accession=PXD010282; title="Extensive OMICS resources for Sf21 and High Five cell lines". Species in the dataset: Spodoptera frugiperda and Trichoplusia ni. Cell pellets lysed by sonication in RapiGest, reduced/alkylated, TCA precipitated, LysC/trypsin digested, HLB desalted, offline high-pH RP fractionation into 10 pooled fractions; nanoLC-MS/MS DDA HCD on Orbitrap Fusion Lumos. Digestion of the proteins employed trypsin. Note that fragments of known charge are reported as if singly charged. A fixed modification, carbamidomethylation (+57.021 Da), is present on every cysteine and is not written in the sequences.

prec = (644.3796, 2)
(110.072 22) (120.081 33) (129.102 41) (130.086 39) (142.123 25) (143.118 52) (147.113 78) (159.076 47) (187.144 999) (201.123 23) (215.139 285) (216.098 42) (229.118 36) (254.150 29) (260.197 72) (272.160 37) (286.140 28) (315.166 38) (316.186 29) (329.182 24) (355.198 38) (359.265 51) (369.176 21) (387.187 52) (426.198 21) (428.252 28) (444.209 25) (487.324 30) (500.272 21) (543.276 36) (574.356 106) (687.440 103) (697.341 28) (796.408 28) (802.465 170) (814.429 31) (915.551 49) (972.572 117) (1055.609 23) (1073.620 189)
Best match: TLTGLDLSQVLK
Confidence in the match: 0.99
PTMs: none; Precursor error: +0.1 ppm; Intensity explained: 90%; Cleavages seen: 10 of 11; Measured neutral mass: 1286.745 Da; Order not fixed by the main ion series: T1-L2
Peak identities:
y1 147.113
y2 260.197
y3 359.265
y4 487.324
y5 574.356
y6 687.440
y7 802.465
y8 915.551
y9 972.572
y10 1073.620
b2 215.139
b3 316.186
y1-H2O 129.102
y1-NH3 130.086
y10-H2O 1055.609
b4-H2O 355.198
a2 187.144
internal TG 159.076
internal LS 201.123
internal SQ 216.098
internal LD 229.118
internal LTG-H2O 254.150
internal LTG 272.160
internal GLD 286.140
internal SQV 315.166
internal LSQ 329.182
internal TGLD 387.187
internal LSQV 428.252
internal DLSQ 444.209